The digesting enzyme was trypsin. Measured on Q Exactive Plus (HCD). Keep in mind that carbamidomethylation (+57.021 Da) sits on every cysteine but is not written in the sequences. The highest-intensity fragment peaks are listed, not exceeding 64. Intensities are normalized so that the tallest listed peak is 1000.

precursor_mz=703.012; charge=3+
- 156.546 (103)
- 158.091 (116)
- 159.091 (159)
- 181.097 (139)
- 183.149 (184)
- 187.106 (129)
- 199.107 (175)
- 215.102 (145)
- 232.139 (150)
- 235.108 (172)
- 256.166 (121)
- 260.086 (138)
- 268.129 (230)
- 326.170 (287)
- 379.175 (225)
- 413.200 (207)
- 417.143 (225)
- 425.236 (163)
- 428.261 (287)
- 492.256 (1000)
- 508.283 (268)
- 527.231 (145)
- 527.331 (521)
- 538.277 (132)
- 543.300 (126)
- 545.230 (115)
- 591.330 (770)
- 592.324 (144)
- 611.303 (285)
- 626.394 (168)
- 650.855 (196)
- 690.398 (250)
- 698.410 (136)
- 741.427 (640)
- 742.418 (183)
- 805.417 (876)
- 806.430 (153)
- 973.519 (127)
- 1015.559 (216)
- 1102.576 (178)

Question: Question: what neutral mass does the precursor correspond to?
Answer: 2106.014 Da, found by subtracting 1.00728 from the m/z and multiplying the difference by 3.

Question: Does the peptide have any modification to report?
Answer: Yes, this peptide has oxidation on M17.

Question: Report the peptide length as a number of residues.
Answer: 19 residues long.

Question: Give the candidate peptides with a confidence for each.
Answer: GSVDWDFPTSPLDVVLM(ox)GR, confident

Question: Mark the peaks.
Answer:
y2+ 232.139
y3+ 379.175
y4+ 492.256
y5+ 591.330
y6+ 690.398
y7+ 805.417
y9+ 1015.559
y9++ 508.283
y10+ 1102.576
y12++ 650.855
b5+ 545.230
y1-NH3+ 158.091
y4-CH4SO+ 428.261
y5-CH4SO+ 527.331
y6-CH4SO+ 626.394
y7-CH4SO+ 741.427
b5-H2O+ 527.231
internal-PT-H2O 181.097
internal-SV 187.106
internal-PT 199.107
internal-VD 215.102
internal-PLD 326.170
internal-SPLD 413.200
internal-DWD 417.143
internal-PLDV 425.236
internal-PTSPLD 611.303
immonium W 159.091

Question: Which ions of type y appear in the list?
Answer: y2, y3, y4, y5, y6, y7, y9, y10 and y12.

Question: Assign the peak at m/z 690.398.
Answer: m/z 690.398 is labelled y6+, which refers to the last 6 residues (VVLMGR), charge 1+.

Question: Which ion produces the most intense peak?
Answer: Peak at m/z 492.256, assigned y4+: the last 4 residues (LMGR), charge 1+.

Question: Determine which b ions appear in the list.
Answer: b5.